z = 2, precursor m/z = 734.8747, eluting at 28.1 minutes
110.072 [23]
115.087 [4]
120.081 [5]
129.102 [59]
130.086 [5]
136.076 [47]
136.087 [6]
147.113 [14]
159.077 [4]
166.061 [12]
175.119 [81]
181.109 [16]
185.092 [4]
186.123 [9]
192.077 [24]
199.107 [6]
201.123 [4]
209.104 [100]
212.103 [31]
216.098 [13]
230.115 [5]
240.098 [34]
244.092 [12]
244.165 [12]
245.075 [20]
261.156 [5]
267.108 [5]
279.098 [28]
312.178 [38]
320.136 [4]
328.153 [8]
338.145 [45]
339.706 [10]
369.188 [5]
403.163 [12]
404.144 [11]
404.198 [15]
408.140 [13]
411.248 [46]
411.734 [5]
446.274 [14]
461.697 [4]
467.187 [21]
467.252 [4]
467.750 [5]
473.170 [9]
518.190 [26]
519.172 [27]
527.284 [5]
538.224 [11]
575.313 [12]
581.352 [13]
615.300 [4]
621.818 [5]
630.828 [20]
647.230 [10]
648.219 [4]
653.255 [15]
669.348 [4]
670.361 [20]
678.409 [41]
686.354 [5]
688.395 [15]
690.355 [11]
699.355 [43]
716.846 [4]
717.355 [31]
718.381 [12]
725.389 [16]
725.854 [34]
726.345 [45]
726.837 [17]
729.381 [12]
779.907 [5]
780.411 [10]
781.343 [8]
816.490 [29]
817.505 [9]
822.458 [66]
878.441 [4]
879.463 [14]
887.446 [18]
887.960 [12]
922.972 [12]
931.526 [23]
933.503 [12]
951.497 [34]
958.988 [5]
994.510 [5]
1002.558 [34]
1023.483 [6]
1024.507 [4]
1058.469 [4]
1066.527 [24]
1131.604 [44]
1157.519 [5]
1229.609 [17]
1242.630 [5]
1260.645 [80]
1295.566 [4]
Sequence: AHEEADKIESLAR (99%)
Modifications: none | Elemental formula: C61H101N19O23 | Monoisotopic mass: 1467.7318 Da | Precursor error: +2.1 ppm | Matched intensity: 37% | Precursor neutral mass: 1467.735 Da | Order taken from the database: S10-A12
Identified fragments:
175.119 → y1 +R
446.274 → y4 +SLA
575.313 → y5 +E
688.395 → y6 +I
816.490 → y7 +K
931.526 → y8 +D
1002.558 → y9 +A
1131.604 → y10 +E
1260.645 → y11 +E
630.828 → y11 2+
699.355 → y12 2+ +H
209.104 → b2 +AH
338.145 → b3 +E
467.187 → b4 +E
538.224 → b5 +A
653.255 → b6 +D
781.343 → b7 +K
1023.483 → b9 +IE
1242.630 → y11-H2O
621.818 → y11-H2O 2+
690.355 → y12-H2O 2+
320.136 → b3-H2O
181.109 → a2
110.072 → H immonium

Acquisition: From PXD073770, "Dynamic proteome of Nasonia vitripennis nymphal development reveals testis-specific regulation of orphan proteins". The sample material stems from Nasonia vitripennis. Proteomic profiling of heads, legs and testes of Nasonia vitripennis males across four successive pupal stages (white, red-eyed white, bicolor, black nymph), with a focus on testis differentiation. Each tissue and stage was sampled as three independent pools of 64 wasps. The sample was digested using trypsin. Note that the instrument was Q Exactive HF.